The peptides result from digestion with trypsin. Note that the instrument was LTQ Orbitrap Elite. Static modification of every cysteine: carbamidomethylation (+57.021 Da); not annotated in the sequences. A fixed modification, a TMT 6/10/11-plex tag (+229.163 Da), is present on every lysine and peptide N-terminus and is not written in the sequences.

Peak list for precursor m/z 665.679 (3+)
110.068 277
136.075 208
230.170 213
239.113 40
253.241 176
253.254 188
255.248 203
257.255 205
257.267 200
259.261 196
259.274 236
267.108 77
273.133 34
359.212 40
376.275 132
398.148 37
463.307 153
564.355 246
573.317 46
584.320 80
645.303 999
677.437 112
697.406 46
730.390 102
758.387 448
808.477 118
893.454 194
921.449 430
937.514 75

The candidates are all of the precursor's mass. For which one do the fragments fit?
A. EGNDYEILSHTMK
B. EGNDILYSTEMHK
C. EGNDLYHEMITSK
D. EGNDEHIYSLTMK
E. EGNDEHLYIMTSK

C fits best. The b and y ions that match come to 3 for A, 4 for B, 10 for C, 4 for D and 6 for E.

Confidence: 99%
Peak identities: 376.275 = y1, 463.307 = y2, 564.355 = y3, 677.437 = y4, 808.477 = y5, 937.514 = y6, 359.212 = b1, 645.303 = b4, 758.387 = b5, 921.449 = b6, 730.390 = a5, 893.454 = a6, 239.113 = int HE-CO, 267.108 = int HE, 398.148 = int HEM, 136.075 = Y immonium, 230.170 = tag ion